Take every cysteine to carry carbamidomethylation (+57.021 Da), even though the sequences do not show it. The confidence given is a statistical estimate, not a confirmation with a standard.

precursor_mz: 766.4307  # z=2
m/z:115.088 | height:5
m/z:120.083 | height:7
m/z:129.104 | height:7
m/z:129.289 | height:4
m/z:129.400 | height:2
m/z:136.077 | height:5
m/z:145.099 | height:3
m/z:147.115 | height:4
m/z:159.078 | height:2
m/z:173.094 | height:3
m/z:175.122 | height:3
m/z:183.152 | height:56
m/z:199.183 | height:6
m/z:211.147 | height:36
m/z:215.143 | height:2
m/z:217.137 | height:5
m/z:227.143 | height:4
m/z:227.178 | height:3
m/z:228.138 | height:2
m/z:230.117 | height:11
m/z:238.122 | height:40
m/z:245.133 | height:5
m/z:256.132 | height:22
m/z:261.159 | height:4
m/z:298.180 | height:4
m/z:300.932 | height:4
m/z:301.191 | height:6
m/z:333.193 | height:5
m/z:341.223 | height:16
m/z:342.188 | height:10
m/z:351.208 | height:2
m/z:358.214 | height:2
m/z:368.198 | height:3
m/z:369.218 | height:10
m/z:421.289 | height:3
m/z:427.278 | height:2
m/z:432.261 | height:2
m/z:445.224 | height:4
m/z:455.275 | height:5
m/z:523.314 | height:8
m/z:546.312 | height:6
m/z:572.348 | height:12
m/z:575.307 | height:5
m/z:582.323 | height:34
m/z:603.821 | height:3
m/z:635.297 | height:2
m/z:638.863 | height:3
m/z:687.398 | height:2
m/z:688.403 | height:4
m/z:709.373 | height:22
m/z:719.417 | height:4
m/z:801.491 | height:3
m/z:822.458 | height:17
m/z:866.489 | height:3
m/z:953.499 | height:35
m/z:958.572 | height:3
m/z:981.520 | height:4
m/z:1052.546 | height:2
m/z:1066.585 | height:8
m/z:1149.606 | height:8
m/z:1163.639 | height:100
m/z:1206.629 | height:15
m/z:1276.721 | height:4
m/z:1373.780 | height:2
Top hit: ASPLPIMIYNVSAR
Probability: 99%
Alternatives: none
Modifications: none
Calculated mass: 1530.8228 Da
Error: +15.7 ppm
Share of listed intensity explained: 73%
Protein's organism: Carnobacterium maltaromaticum
Fragment annotation:
1163.64	y10
183.15	internal PL-CO
238.12	b3-H2O
211.15	internal PL
953.50	y8
582.32	y10++
709.37	y6
256.13	b3
822.46	y7
341.22	a4
342.19	internal PIM
369.22	b4
1066.59	y9
546.31	y5
455.28	internal LPIM
245.13	internal IM
136.08	imm(Y)
333.19	y3
298.18	internal SPL
1276.72	y11
175.12	y1
421.29	internal PLPI
638.86	y11++
1373.78	y12
159.08	b2
228.14	a3
687.40	y12++
351.21	b4-H2O
432.26	y4

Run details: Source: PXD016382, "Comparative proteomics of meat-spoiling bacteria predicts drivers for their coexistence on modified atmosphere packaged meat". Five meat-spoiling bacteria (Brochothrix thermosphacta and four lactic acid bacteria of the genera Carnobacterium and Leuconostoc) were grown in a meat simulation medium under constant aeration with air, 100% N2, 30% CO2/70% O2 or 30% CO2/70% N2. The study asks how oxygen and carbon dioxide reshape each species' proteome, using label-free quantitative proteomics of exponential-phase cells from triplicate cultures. Sample conditions: material: bacterial cells; medium: meat simulation medium; time: exponential growth phase. The peptides come from proteins digested with trypsin. Fragmentation was carried out by HCD, with Q Exactive HF-X as the instrument.